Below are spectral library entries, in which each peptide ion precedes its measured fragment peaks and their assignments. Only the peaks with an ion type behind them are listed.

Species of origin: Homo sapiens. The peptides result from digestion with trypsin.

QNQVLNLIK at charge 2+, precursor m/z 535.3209
```
mz=260.195 int=21.9 (y2)
mz=342.175 int=17.7 (int NQV)
mz=354.143 int=59.8 (b3-NH3)
mz=371.166 int=26.2 (b3)
mz=526.319 int=28.1 (prec-H2O++)
mz=526.814 int=47.2 (prec-NH3++)
mz=600.407 int=48.7 (y5)
mz=679.350 int=78.1 (b6-H2O)
mz=699.477 int=100.0 (y6)
mz=793.425 int=34.9 (b7-NH3)
mz=810.457 int=25.1 (b7)
mz=810.522 int=20.8 (y7-NH3)
mz=827.526 int=32.8 (y7)
```
How sure: high, 90%

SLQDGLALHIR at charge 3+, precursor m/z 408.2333
```
mz=244.092 int=11.1 (int QD)
mz=269.676 int=12.1 (y4++)
mz=271.176 int=13.1 (y2-NH3)
mz=286.141 int=7.5 (int DGL)
mz=288.202 int=9.0 (y2)
mz=361.736 int=2.0 (y6++)
mz=425.262 int=14.0 (y3)
mz=502.784 int=24.5 (y9-H2O++)
mz=538.343 int=44.9 (y4)
mz=609.377 int=100.0 (y5)
mz=779.486 int=43.8 (y7)
mz=894.515 int=54.3 (y8)
```
How sure: very high, 99%

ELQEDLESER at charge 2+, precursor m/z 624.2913
```
mz=215.136 int=5.0 (a2)
mz=225.122 int=6.1 (b2-H2O)
mz=242.149 int=8.7 (int LQ)
mz=258.110 int=6.3 (int QE)
mz=304.159 int=9.0 (y2)
mz=343.194 int=2.9 (a3)
mz=353.181 int=37.9 (b3-H2O)
mz=371.190 int=5.1 (b3)
mz=373.135 int=5.4 (int QED)
mz=391.193 int=44.3 (y3)
mz=482.223 int=7.0 (b4-H2O)
mz=486.216 int=2.8 (int LQED)
mz=494.223 int=50.8 (y8-H2O++)
mz=500.230 int=5.0 (b4)
mz=502.223 int=13.6 (y4-H2O)
mz=503.228 int=25.5 (y8++)
mz=520.235 int=65.8 (y4)
mz=551.255 int=3.0 (y9-NH3++)
mz=559.765 int=7.2 (y9++)
mz=597.250 int=15.0 (b5-H2O)
mz=598.235 int=5.5 (b5-NH3)
mz=615.259 int=5.8 (b5)
mz=633.320 int=70.3 (y5)
mz=748.348 int=100.0 (y6)
mz=859.380 int=15.7 (y7-H2O)
mz=860.370 int=5.5 (y7-NH3)
mz=877.388 int=96.7 (y7)
mz=987.442 int=5.0 (y8-H2O)
mz=988.426 int=16.6 (y8-NH3)
mz=1005.446 int=60.8 (y8)
```
How sure: very high, 99%